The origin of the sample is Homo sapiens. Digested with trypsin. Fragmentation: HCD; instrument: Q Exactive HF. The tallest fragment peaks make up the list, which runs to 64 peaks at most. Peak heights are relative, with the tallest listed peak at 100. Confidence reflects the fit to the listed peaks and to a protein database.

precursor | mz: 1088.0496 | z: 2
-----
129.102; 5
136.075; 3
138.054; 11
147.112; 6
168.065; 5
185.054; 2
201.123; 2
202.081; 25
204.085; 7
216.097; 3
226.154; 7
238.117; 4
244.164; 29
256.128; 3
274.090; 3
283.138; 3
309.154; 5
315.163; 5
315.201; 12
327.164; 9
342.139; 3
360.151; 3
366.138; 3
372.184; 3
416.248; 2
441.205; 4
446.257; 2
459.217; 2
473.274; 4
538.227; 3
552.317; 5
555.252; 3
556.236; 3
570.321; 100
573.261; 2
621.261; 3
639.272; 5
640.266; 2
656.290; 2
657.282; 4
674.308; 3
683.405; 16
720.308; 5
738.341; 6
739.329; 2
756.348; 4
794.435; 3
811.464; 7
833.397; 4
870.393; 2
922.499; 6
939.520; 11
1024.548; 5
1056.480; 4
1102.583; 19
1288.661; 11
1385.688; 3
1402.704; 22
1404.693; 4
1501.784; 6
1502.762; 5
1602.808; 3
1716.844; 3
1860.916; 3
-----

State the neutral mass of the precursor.
Computed: 2174.085 Da. Method: (m/z − 1.00728) × 2.

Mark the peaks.
147.11 -> y1, 244.16 -> y2, 315.20 -> y3, 416.25 -> y4, 473.27 -> y5, 570.32 -> y6, 683.41 -> y7, 811.46 -> y8, 939.52 -> y9, 1102.58 -> y10, 1288.66 -> y11, 1402.70 -> y12, 1501.78 -> y13, 1602.81 -> y14, 1860.92 -> y17, 202.08 -> b2, 315.16 -> b3, 372.18 -> b4, 459.22 -> b5, 573.26 -> b6, 674.31 -> b7, 129.10 -> y1-H2O, 226.15 -> y2-H2O, 794.44 -> y8-NH3, 922.50 -> y9-NH3, 1385.69 -> y12-NH3, 185.05 -> b2-NH3, 441.21 -> b5-H2O, 555.25 -> b6-H2O, 556.24 -> b6-NH3, 656.29 -> b7-H2O, 657.28 -> b7-NH3, 756.35 -> b8-NH3, 870.39 -> b9-NH3, 201.12 -> TV internal, 216.10 -> NT internal, 238.12 -> PGT-H2O internal, 256.13 -> PGT internal, 327.16 -> PGTA internal, 360.15 -> GSNT internal, 136.08 -> immonium Y

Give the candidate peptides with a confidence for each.
SNIGSNTVNWYQQLPGTAPK (confident, 99%)

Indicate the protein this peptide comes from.
Immunoglobulin lambda variable 1-44 (IGLV1-44, P01699), residues 46 to 65.

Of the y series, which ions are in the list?
y1, y2, y3, y4, y5, y6, y7, y8, y9, y10, y11, y12, y13, y14 and y17.

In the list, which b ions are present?
b2, b3, b4, b5, b6 and b7.

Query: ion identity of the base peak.
At m/z 570.321 the ion is y6, which denotes the last 6 residues (PGTAPK), charge 1+.